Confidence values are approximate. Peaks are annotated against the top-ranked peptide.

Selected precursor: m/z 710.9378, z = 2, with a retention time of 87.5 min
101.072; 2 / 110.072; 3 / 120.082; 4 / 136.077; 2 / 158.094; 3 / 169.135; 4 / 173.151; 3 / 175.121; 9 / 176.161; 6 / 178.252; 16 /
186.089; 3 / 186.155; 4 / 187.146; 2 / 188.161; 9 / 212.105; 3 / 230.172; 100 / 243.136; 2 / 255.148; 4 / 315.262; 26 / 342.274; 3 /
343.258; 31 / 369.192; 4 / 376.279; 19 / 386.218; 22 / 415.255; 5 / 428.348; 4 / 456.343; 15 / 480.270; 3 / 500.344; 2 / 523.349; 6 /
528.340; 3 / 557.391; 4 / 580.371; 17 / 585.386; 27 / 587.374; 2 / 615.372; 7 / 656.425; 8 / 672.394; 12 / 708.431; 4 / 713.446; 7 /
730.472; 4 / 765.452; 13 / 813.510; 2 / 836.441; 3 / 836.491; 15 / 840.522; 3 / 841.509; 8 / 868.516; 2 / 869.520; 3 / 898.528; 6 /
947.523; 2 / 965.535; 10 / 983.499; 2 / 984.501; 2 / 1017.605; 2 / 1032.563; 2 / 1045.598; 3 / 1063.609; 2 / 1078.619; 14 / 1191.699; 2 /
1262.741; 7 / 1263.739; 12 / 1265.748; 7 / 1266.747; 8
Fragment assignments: y1 at 376.279, y2 at 523.349, y3 at 580.371, y4 at 708.431, y5 at 765.452, y6 at 836.491, y7 at 965.535, y8 at 1078.619, b1 at 343.258, b2 at 456.343, b3 at 585.386, b4 at 656.425, b5 at 713.446, b6 at 841.509, b7 at 898.528, b8 at 1045.598, y7-H2O at 947.523, a1 at 315.262, a2 at 428.348, a3 at 557.391, a6 at 813.510, a8 at 1017.605, int GQ-CO at 158.094, int GQ at 186.089, int LE at 243.136, imm. Q at 101.072, imm. F at 120.082, cleaved tag at 230.172
Call: [+229.1629]-ILEAGQGFK[+229.1629]
ID confidence: confident, 99%
Next best: -
Chemical formula: C60[13C]8H111N13[15N]2O17
Mass error: +8.4 ppm
Share of listed intensity explained: 65%
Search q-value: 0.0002
From protein: DNA polymerase III PolC-type (polC, B8FYI4)
Protein positions: 756-764
Protein's organism: Desulfitobacterium hafniense
Neutral mass: 1419.861 Da
Residues the ladder does not order: none

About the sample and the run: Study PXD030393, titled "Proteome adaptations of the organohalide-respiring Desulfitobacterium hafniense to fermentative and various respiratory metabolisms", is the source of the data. Taxon: Desulfitobacterium hafniense DCB-2. The sample: strain: DCB-2; material: cells; extract: OFF-Gel peptide fraction; fraction: 07. Protein digestion was performed with trypsin. Acquired on Orbitrap Fusion Lumos with HCD.